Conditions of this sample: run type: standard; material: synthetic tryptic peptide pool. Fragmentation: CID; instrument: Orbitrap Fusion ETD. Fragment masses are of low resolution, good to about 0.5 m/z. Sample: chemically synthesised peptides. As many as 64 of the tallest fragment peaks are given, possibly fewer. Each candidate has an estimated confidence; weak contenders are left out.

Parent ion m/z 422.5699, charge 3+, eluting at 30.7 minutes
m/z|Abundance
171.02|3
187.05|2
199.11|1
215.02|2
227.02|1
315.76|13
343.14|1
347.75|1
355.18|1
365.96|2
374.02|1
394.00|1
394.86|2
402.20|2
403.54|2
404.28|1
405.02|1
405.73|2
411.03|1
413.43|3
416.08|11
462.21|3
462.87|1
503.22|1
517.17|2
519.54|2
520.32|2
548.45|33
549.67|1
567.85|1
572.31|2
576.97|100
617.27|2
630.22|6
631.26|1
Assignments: 576.97 y11^2; 548.45 y10^2; 171.02 b2; 462.21 y8^2
First choice: IGGDLTHGIINR (99%)
Precursor error: -0.7 ppm
Explained intensity: 66%
Neutral mass: 1264.688 Da